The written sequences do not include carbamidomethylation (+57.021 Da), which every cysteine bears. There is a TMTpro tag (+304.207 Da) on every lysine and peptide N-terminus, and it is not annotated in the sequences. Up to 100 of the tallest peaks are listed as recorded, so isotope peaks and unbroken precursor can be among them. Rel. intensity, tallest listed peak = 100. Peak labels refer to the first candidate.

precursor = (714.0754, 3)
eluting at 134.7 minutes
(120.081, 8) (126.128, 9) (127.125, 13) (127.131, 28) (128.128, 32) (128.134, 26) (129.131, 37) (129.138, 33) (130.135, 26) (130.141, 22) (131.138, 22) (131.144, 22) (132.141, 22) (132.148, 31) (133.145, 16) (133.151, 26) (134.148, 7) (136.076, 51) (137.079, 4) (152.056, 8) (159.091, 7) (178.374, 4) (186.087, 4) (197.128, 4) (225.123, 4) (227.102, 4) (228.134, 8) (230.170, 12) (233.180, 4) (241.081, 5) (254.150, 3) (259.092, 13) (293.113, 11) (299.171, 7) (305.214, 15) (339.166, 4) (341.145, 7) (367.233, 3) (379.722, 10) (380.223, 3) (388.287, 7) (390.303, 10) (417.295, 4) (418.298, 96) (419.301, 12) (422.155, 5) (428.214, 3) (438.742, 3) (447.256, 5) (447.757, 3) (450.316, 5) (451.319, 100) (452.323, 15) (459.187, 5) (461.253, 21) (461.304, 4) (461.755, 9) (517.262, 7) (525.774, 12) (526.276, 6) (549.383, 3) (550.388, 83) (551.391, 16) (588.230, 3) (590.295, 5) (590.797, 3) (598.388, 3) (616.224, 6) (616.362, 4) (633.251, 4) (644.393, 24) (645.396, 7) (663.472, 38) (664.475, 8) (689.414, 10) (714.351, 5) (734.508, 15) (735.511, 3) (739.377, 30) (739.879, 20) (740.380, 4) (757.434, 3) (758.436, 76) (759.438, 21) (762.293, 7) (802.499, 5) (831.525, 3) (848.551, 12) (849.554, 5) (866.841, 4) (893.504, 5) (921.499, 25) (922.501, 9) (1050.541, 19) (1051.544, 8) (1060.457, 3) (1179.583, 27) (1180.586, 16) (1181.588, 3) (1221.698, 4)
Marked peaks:
mz,ion
451.319,y1 +K
550.388,y2 +V
663.472,y3 +L
734.508,y4 +A
848.551,y5 +N
418.298,b1 +L
644.393,b3 +PE
758.436,b4 +N
921.499,b5 +Y
1050.541,b6 +E
1179.583,b7 +E
831.525,y5-NH3
390.303,a1
893.504,a5
186.087,int NA
227.102,int PE
228.134,int LN
241.081,int EE-H2O
259.092,int EE
293.113,int YE
299.171,int LNA
341.145,int PEN
422.155,int YEE
428.214,int ELNA
633.251,int PENYE
762.293,int PENYEE
136.076,imm. Y
305.214,intact tag
126.128,tag reporter
127.125,tag reporter
127.131,tag reporter
128.128,tag reporter
128.134,tag reporter
129.131,tag reporter
129.138,tag reporter
130.135,tag reporter
130.141,tag reporter
131.138,tag reporter
131.144,tag reporter
132.141,tag reporter
132.148,tag reporter
133.145,tag reporter
133.151,tag reporter
134.148,tag reporter
137.079,imm. Y+i
419.301,b1+i
452.323,y1+i
551.391,y2+i
645.396,b3+i
664.475,y3+i
735.511,y4+i
759.438,b4+i
849.554,y5+i
922.501,b5+i
1051.544,b6+i
1180.586,b7+i
1181.588,b7+2i
Possible sequences:
#1 LPENYEELNALVK (confidence 99%)
Molecular formula: C85[13C]14H160N18[15N]4O29; Precursor error: -1.4 ppm; Matched intensity: 81%; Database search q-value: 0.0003; Protein match: Carboxypeptidase B (Cpb1, B2RS76); Measured neutral mass: 2139.204 Da; Order not fixed by the main ion series: P2-E3

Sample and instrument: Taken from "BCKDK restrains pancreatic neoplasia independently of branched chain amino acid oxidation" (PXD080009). The sample was sourced from Mus musculus. The protease here was trypsin. Which instrument and fragmentation? Orbitrap Fusion Lumos and HCD.